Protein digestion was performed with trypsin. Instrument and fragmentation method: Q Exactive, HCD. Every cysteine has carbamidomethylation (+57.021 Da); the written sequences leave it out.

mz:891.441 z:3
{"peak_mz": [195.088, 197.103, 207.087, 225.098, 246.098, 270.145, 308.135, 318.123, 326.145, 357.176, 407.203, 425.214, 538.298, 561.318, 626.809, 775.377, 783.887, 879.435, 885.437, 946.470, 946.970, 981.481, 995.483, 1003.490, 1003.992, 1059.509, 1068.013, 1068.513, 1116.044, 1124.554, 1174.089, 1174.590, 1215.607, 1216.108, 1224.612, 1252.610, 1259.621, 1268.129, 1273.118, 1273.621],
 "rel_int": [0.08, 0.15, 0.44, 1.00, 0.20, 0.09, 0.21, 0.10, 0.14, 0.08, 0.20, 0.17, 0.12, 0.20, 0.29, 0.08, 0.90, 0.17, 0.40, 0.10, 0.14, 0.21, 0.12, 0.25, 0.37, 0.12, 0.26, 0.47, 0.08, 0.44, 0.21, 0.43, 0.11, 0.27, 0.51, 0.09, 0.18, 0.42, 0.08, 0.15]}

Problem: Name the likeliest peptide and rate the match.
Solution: HSTVLENLPDKADRDQYELLCR
Conf.: confident, 99%

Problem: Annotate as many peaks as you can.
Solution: y4 561.318; y7 981.481; y9 1252.610; y9++ 626.809; y12++ 783.887; y15++ 946.470; y16++ 1003.490; y17++ 1068.013; y18++ 1124.554; y19++ 1174.089; y20++ 1224.612; y21++ 1268.129; b2 225.098; b3 326.145; b4 425.214; b5 538.298; y2-NH3 318.123; y12-NH3++ 775.377; y17-NH3++ 1059.509; y18-NH3++ 1116.044; y20-H2O++ 1215.607; y20-NH3++ 1216.108; y21-NH3++ 1259.621; b2-H2O 207.087; b3-H2O 308.135; b4-H2O 407.203; a2 197.103; parent-H2O+++ 885.437; int(LEN) 357.176; y15++ isotope 946.970; y16++ isotope 1003.992; y17++ isotope 1068.513; y19++ isotope 1174.590